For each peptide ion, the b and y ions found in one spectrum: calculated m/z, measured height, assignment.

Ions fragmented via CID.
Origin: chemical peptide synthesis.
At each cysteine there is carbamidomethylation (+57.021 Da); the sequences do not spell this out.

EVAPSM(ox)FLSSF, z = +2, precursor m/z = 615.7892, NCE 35
#1 229.1183(7.1%) b2
#2 253.1183(30.9%) y2
#3 300.1554(19.0%) b3
#4 340.1503(48.1%) y3
#5 397.2082(2.9%) b4
#6 453.2344(15.4%) y4
#7 484.2402(17.4%) b5
#8 600.3028(46.6%) y5
#9 631.2756(33.6%) b6
#10 747.3382(9.1%) y6
#11 778.3440(16.1%) b7
#12 891.4280(100.0%) b8
#13 931.4230(79.5%) y8
#14 978.4601(47.9%) b9
#15 1002.4601(5.9%) y9
#16 1065.4921(40.5%) b10
#17 1101.5286(1.5%) y10

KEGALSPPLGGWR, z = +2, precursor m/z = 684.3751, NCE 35
#1 258.1448(9.4%) b2
#2 293.6634(0.3%) b6++
#3 315.1663(1.5%) b3
#4 342.1898(1.3%) b7++
#5 343.1927(2.4%) y6++
#6 361.1983(1.6%) y2
#7 386.2034(2.9%) b4
#8 391.7190(4.9%) y7++
#9 418.2197(1.6%) y3
#10 435.2350(1.0%) y8++
#11 447.2582(0.4%) b9++
#12 475.2412(6.3%) y4
#13 499.2875(11.8%) b5
#14 504.2797(0.9%) b11++
#15 527.2957(1.5%) y10++
#16 586.3195(27.2%) b6
#17 588.3253(3.6%) y5
#18 597.3193(2.6%) b12++
#19 620.3276(11.9%) y12++
#20 780.4250(1.6%) b8
#21 782.4308(100.0%) y7
#22 869.4628(61.2%) y8
#23 893.5091(4.3%) b9
#24 950.5306(1.1%) b10
#25 982.5469(22.2%) y9
#26 1007.5520(1.8%) b11
#27 1053.5840(3.0%) y10
#28 1110.6055(20.8%) y11
#29 1193.6313(2.7%) b12
#30 1239.6481(17.6%) y12

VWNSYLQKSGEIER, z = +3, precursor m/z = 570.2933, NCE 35
#1 175.1190(0.4%) y1
#2 209.1264(0.1%) y3++
#3 273.6477(0.1%) y4++
#4 286.1550(11.4%) b2
#5 302.1585(0.2%) y5++
#6 304.1616(0.6%) y2
#7 345.6745(0.2%) y6++
#8 400.1979(1.9%) b3
#9 409.7220(2.5%) y7++
#10 417.2456(1.9%) y3
#11 473.7513(1.5%) y8++
#12 487.2299(1.0%) b4
#13 510.2691(0.4%) b8++
#14 530.2933(4.2%) y9++
#15 546.2882(1.6%) y4
#16 553.7851(1.3%) b9++
#17 582.2958(0.2%) b10++
#18 603.3097(5.5%) y5
#19 611.8250(2.9%) y10++
#20 646.8171(1.3%) b11++
#21 650.2933(1.0%) b5
#22 655.3409(8.1%) y11++
#23 690.3417(2.8%) y6
#24 703.3591(9.8%) b12++
#25 712.3624(100.0%) y12++
#26 763.3774(0.7%) b6
#27 805.4021(18.2%) y13++
#28 818.4366(0.4%) y7
#29 891.4359(0.9%) b7
#30 946.4952(0.2%) y8
#31 1019.5309(0.2%) b8
#32 1059.5793(0.1%) y9
#33 1106.5629(0.1%) b9
#34 1163.5844(0.1%) b10
#35 1292.6270(0.1%) b11

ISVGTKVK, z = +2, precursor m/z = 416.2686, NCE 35
#1 147.1128(5.2%) y1
#2 201.1234(37.3%) b2
#3 238.1656(0.9%) y4++
#4 246.1812(4.0%) y2
#5 266.6763(0.6%) y5++
#6 300.1918(2.0%) b3
#7 316.2105(29.4%) y6++
#8 343.2158(1.4%) b7++
#9 357.2133(4.8%) b4
#10 359.7265(38.1%) y7++
#11 374.2762(4.8%) y3
#12 458.2609(2.7%) b5
#13 475.3239(9.8%) y4
#14 532.3453(72.5%) y5
#15 586.3559(3.6%) b6
#16 631.4138(100.0%) y6
#17 685.4243(13.9%) b7
#18 718.4457(40.4%) y7

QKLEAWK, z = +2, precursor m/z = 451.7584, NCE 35
#1 147.1128(18.0%) y1
#2 250.1474(0.7%) b4++
#3 257.1608(2.5%) b2
#4 267.1396(0.2%) y4++
#5 323.6816(1.6%) y5++
#6 333.1921(16.6%) y2
#7 370.2449(6.6%) b3
#8 378.7056(3.3%) b6++
#9 387.7291(13.9%) y6++
#10 404.2292(61.7%) y3
#11 499.2875(9.4%) b4
#12 533.2719(38.9%) y4
#13 570.3246(2.8%) b5
#14 646.3559(100.0%) y5
#15 756.4039(19.8%) b6
#16 774.4509(8.5%) y6

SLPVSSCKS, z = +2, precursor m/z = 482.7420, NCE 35
#1 201.1234(4.9%) b2
#2 234.1448(0.3%) y2
#3 241.1074(0.1%) y4++
#4 298.1761(0.5%) b3
#5 334.1576(0.1%) y6++
#6 382.6840(100.0%) y7++
#7 394.1755(0.5%) y3
#8 397.2445(1.7%) b4
#9 430.2207(2.3%) b8++
#10 439.2260(0.3%) y8++
#11 568.2396(3.2%) y5
#12 571.3086(0.2%) b6
#13 667.3079(1.0%) y6
#14 731.3392(0.4%) b7
#15 764.3607(22.6%) y7
#16 859.4342(0.9%) b8
#17 877.4448(0.1%) y8

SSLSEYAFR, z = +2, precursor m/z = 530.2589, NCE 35
#1 175.0713(10.8%) b2
#2 175.1190(10.8%) y1
#3 288.1554(6.8%) b3
#4 322.1874(29.6%) y2
#5 343.1689(0.3%) y5++
#6 375.1874(13.0%) b4
#7 386.6848(0.3%) y6++
#8 393.2245(24.9%) y3
#9 443.2269(51.8%) y7++
#10 504.2300(14.5%) b5
#11 556.2878(57.8%) y4
#12 667.2933(8.8%) b6
#13 685.3304(39.1%) y5
#14 738.3304(12.1%) b7
#15 772.3624(100.0%) y6
#16 885.3989(36.8%) b8
#17 885.4465(36.8%) y7
#18 972.4785(0.4%) y8

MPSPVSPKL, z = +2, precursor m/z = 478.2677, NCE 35
#1 229.1005(21.4%) b2
#2 260.1969(2.9%) y2
#3 272.1787(0.8%) y5++
#4 316.1326(23.6%) b3
#5 320.7050(9.0%) y6++
#6 357.2496(14.7%) y3
#7 364.2211(41.6%) y7++
#8 412.7204(100.0%) b8++
#9 412.7475(100.0%) y8++
#10 413.1853(100.0%) b4
#11 444.2816(18.0%) y4
#12 512.2537(12.2%) b5
#13 543.3501(7.1%) y5
#14 599.2858(15.6%) b6
#15 640.4028(41.7%) y6
#16 696.3385(5.0%) b7
#17 727.4349(38.3%) y7
#18 824.4335(68.4%) b8
#19 824.4876(68.4%) y8

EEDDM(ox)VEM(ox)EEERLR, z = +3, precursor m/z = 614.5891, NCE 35
#1 175.1190(0.2%) y1
#2 222.6557(1.6%) y3++
#3 259.0925(0.9%) b2
#4 287.1770(1.9%) y4++
#5 288.2030(0.9%) y2
#6 351.6983(3.4%) y5++
#7 416.2196(10.1%) y6++
#8 444.3041(0.2%) y3
#9 489.7373(22.1%) y7++
#10 554.2586(100.0%) y8++
#11 573.3467(0.4%) y4
#12 603.7928(84.8%) y9++
#13 636.1818(0.2%) b5
#14 677.3105(42.6%) y10++
#15 702.3893(0.9%) y5
#16 734.8240(17.8%) y11++
#17 735.2502(16.0%) b6
#18 777.7822(0.2%) b12++
#19 792.3375(43.8%) y12++
#20 831.4319(0.1%) y6
#21 834.3242(0.1%) b13++
#22 856.8588(1.0%) y13++
#23 864.2928(0.2%) b7
#24 978.4673(0.1%) y7
#25 1011.3282(0.1%) b8
#26 1269.4133(0.1%) b10
#27 1398.4559(0.1%) b11

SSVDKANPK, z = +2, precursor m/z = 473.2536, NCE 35
#1 147.1128(7.0%) y1
#2 175.0713(12.7%) b2
#3 215.1264(3.8%) y4++
#4 244.1656(33.7%) y2
#5 259.1345(0.1%) b5++
#6 274.1397(2.7%) b3
#7 279.1739(5.0%) y5++
#8 294.6530(0.2%) b6++
#9 336.6874(11.3%) y6++
#10 351.6745(0.5%) b7++
#11 358.2085(15.9%) y3
#12 386.2216(100.0%) y7++
#13 389.1667(18.4%) b4
#14 400.2009(1.2%) b8++
#15 429.2456(79.9%) y4
#16 429.7376(79.9%) y8++
#17 517.2617(3.7%) b5
#18 557.3406(51.0%) y5
#19 588.2988(12.4%) b6
#20 672.3675(80.6%) y6
#21 702.3417(35.3%) b7
#22 771.4359(31.0%) y7
#23 799.3945(4.2%) b8
#24 858.4680(0.9%) y8

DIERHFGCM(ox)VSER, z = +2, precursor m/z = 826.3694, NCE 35
#1 304.1616(0.8%) y2
#2 358.1609(1.3%) b3
#3 391.1936(1.3%) y3
#4 399.1677(1.6%) y6++
#5 428.2090(0.3%) b7++
#6 490.2620(1.6%) y4
#7 501.2126(0.9%) y8++
#8 508.2244(0.6%) b8++
#9 514.2620(10.7%) b4
#10 569.7421(1.9%) y9++
#11 581.7421(0.9%) b9++
#12 631.2762(1.0%) b10++
#13 637.2974(1.4%) y5
#14 647.7926(31.4%) y10++
#15 651.3209(4.1%) b5
#16 674.7923(1.0%) b11++
#17 712.3139(4.5%) y11++
#18 739.3136(4.6%) b12++
#19 768.8560(100.0%) y12++
#20 798.3893(7.5%) b6
#21 854.3495(3.2%) y7
#22 855.4108(3.1%) b7
#23 1001.4179(4.1%) y8
#24 1015.4414(1.8%) b8
#25 1138.4768(10.5%) y9
#26 1162.4768(0.7%) b9
#27 1261.5453(1.3%) b10
#28 1294.5779(0.4%) y10
#29 1348.5773(0.8%) b11
#30 1477.6199(8.3%) b12